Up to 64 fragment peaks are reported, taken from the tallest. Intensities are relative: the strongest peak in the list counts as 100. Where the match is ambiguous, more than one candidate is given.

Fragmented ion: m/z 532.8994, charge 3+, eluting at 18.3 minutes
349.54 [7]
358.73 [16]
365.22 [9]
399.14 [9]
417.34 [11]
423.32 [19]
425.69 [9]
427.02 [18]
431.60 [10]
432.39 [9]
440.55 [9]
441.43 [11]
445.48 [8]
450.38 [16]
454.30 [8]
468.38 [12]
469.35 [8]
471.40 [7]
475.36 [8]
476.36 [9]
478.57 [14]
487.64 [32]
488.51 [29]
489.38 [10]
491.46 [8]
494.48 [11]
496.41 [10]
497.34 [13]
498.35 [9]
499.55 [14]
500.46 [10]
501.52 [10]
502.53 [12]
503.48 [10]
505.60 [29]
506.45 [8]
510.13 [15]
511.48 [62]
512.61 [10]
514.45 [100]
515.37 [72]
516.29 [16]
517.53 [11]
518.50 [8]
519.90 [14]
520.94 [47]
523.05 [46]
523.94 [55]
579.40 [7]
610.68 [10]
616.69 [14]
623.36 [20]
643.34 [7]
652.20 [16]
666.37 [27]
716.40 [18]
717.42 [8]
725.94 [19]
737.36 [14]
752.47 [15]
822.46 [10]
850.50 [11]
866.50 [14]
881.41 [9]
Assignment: RPAEDM(ox)EEEQ(deam)AFK
Match probability: 0.98
Not ruled out: none found
PTMs: oxidation on M6 and deamidation on Q10; Calculated mass: 1595.6774 Da; Mass error: -0.6 ppm; Matched intensity: 28%; Backbone bonds with an ion: 8 of 12; Protein match: Heterogeneous nuclear ribonucleoprotein K (HNRNPK, P61978); Stretches of unproven order: R1-E4, A11-F12
Fragment assignments:
y8++	514.45
b8++	487.64
y5	623.36
b12++	725.94
b7++	423.32
b6	716.40
b6++	358.73
y6	752.47
y7++	441.43
y4	494.48
y3	365.22
y7	881.41
y4-H2O	476.36
b6 iso1	717.42
b4	454.30
b11-H2O++	643.34

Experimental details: The sample material stems from Homo sapiens. CARPID: dCasRx-guided biotin ligase labelling of lncRNA-proximal proteins in HEK293T cells, streptavidin enrichment of biotinylated proteins, digestion and quantitative LC-MS/MS. Sample conditions: strain: HEK293T; material: cells; treatment: bait: MALAT1-targeting guide RNA; method: CARPID proximity labelling, LC-MS/MS. Proteolysis: trypsin. Fragment masses are of low resolution, good to about 0.5 m/z.